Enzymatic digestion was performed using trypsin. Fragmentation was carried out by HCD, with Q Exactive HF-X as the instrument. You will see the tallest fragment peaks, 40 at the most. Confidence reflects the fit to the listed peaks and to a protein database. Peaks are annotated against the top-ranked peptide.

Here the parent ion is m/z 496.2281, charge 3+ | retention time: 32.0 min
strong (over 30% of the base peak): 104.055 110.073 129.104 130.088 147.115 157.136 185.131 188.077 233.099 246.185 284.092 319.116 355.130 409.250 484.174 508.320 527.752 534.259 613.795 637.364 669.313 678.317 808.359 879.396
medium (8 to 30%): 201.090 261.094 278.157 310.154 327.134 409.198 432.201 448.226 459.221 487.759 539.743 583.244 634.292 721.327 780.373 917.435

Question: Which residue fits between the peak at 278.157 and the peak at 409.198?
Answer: With a residue mass of 131.040, methionine (M) matches the gap of 131.041.

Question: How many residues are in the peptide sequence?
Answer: 12 residues in total.

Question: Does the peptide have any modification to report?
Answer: Modifications to report: none.

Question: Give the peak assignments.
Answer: 104.055 [Imm-M] | 147.115 [y1] | 129.104 [y1-H2O] | 233.099 [a2] | 130.088 [y1-NH3] | 613.795 [y10++] | 110.073 [Imm-H] | 669.313 [y11-H2O++] | 678.317 [y11++] | 527.752 [y8++] | 917.435 [y7] | 261.094 [b2] | 278.157 [y2] | 459.221 [y7++] | 539.743 [b9++] | 409.198 [y3] | 780.373 [y6] | 310.154 [int TAH]

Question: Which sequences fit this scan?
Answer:
* METAHHEIEMMK (confidence 99%)
Apparently also in the isolation window: LASSGEWDK [z=2] - 185.131 [b2] | 448.226 [y3] | 634.292 [y5] | 721.327 [y6] | 808.359 [y7] | 879.396 [y8]